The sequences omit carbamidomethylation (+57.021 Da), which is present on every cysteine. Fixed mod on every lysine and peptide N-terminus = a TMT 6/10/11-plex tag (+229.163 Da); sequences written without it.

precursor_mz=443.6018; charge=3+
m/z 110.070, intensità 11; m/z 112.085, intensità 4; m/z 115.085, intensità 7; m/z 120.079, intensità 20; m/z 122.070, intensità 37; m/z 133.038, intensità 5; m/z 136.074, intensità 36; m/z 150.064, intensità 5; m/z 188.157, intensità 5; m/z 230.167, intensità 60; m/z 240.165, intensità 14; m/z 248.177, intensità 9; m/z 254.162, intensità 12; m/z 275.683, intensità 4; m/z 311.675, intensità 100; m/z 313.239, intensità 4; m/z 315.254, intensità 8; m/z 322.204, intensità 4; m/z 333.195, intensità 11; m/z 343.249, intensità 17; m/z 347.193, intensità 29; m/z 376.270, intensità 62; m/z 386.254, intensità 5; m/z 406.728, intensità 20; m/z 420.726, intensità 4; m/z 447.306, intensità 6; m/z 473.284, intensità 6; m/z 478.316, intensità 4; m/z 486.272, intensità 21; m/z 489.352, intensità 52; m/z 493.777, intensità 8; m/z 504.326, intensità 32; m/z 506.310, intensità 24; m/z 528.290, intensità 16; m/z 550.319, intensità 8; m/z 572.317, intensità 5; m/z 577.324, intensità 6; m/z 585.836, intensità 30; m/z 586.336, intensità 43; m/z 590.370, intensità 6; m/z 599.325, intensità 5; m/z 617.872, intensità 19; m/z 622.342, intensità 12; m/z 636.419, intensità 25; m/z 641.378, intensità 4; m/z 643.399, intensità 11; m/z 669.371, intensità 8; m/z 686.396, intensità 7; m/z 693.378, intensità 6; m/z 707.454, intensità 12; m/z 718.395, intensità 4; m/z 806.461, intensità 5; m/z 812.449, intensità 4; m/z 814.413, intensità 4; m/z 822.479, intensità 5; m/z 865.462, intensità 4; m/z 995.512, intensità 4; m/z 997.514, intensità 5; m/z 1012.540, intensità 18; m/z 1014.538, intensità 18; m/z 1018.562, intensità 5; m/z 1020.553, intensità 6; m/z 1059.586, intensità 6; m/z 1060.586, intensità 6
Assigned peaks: 376.270: y1; 230.167: intact tag; 136.074: immonium Y; 504.326: y3; 506.310: b2; 343.249: b1; 643.399: y4-NH3; 315.254: a1; 669.371: b3; 493.777: y6++; 447.306: y2; 806.461: y5-NH3; 865.462: b5-NH3; 112.085: immonium R-NH3; 322.204: y4-NH3++; 478.316: a2; 641.378: a3
Matches:
1. IYYRGAK (firm)
Elemental formula: C57[13C]8H103N13[15N]2O14
Calculated monoisotopic mass: 1327.8018 Da
Error: -13.7 ppm
Share of listed intensity explained: 31%
Bonds covered: 6 of 6
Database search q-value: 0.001
Residues whose order the peaks leave open: none

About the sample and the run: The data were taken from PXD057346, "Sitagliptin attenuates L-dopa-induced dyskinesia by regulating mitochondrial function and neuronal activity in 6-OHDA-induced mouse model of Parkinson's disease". The material is from Mus musculus. Enzymatic digestion was performed using trypsin. Tandem mass spectra were obtained on Orbitrap Exploris 240 by means of HCD fragmentation.